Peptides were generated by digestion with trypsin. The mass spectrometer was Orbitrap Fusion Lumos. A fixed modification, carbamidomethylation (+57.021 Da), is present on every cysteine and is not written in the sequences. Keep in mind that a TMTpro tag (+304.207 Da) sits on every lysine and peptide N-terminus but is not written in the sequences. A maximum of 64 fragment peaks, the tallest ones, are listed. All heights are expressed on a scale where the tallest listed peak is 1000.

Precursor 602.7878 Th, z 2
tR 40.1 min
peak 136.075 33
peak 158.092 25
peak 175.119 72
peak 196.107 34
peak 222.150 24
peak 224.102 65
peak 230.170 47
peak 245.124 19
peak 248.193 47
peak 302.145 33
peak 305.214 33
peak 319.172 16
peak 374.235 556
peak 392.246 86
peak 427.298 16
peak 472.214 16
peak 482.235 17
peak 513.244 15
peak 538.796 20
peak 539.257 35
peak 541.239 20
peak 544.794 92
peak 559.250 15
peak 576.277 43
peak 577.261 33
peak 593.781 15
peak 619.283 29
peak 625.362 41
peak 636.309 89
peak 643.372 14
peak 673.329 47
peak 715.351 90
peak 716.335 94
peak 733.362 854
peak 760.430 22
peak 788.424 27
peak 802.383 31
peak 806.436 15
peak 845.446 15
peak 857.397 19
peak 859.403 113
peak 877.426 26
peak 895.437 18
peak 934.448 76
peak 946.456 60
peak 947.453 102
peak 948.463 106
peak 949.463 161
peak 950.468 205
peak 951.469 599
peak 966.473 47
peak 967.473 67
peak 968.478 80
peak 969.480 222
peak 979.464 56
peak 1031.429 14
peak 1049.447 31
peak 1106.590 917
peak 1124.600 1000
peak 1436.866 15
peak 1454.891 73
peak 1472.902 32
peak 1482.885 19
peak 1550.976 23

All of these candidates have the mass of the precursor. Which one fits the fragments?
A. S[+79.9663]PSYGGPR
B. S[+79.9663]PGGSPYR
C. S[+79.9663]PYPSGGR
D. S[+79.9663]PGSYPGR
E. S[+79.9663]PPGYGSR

S[+79.9663]PPGYGSR, labeled E.

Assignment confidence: 99%
Peaks accounted for: immonium Y (136.075) | y1-NH3 (158.092) | y1 (175.119) | y2-NH3 (245.124) | y3-NH3 (302.145) | whole tag (305.214) | y3 (319.172) | b1 (472.214) | y4 (482.235) | y5 (539.257) | PPGYGS internal (559.250) | precursor-H2O^2 (593.781) | y6-NH3 (619.283) | b4-H3PO4 (625.362) | y6 (636.309) | y7-H2O (715.351) | y7-NH3 (716.335) | y7 (733.362) | b5-H3PO4 (788.424) | b6-H3PO4 (845.446)